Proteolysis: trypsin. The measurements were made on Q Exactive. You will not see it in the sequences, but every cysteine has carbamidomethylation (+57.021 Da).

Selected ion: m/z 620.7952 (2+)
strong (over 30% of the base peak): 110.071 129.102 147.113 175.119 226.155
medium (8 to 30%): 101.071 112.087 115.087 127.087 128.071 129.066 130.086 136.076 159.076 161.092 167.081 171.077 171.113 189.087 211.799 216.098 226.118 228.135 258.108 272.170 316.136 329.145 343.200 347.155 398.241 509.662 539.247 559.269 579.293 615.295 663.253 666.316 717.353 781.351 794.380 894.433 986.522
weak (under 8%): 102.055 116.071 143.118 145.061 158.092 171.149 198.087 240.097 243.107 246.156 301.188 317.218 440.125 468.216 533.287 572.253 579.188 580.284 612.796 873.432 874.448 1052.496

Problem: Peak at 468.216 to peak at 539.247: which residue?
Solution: For a gap of 71.031, the match is alanine (A), with residue mass 71.037.

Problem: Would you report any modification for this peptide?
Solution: Yes, it has oxidation on M10.

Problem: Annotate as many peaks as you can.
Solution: 101.071 [Imm-Q], 129.102 [y1-H2O], 130.086 [y1-NH3], 147.113 [y1], 161.092 [a2], 171.077 [b2-H2O], 189.087 [b2], 258.108 [b3-H2O], 329.145 [b4-H2O], 347.155 [b4], 468.216 [y4], 539.247 [y5], 717.353 [y7-CH4SO], 781.351 [y7], 894.433 [y8], 1052.496 [y10]

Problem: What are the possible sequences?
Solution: TSSAINQASM[Oxidation]SK
Certainty: 0.99

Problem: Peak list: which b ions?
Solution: b2 and b4.

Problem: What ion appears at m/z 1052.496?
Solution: m/z 1052.496 is due to y10, that is, the last 10 residues (SAINQASMSK), charge 1+.